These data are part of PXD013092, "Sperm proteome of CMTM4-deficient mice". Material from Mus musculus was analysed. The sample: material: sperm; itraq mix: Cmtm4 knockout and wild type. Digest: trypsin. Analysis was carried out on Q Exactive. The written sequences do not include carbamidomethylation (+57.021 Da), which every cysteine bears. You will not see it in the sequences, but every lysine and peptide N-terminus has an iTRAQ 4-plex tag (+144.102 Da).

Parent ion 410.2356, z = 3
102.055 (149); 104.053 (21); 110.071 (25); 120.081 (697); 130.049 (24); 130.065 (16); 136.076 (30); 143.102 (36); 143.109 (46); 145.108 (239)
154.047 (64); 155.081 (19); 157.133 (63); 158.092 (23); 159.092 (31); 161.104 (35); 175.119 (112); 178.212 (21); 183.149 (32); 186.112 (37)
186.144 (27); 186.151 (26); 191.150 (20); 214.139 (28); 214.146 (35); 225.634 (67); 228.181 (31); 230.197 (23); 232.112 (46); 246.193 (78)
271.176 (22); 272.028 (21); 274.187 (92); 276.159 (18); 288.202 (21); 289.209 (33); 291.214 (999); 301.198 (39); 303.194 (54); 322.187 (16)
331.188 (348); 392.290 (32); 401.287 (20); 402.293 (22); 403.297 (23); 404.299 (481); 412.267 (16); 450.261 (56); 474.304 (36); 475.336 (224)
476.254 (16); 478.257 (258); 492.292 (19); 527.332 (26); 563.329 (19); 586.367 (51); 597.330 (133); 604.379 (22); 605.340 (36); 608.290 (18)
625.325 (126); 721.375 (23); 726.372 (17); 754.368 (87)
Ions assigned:
* 102.055 = Imm-E
* 120.081 = Imm-F
* 145.108 = cleaved tag
* 159.092 = Imm-W
* 274.187 = y1-NH3
* 291.214 = y1
* 303.194 = a1
* 331.188 = b1
* 404.299 = y2
* 450.261 = a2
* 475.336 = y3
* 478.257 = b2
* 586.367 = y4-H2O
* 597.330 = a3
* 604.379 = y4
* 625.325 = b3
* 726.372 = a4
* 754.368 = b4
Peptide: WFFEALK (0.99)
Chemical formula: C57[13C]6H89N11[15N]2O12 | Theoretical neutral mass: 1227.6896 Da | Precursor error: -3.7 ppm | Share of listed intensity explained: 74% | Backbone bonds with an ion: 6 of 6 | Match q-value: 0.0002 | Measured neutral mass: 1227.685 Da | Stretches of unproven order: none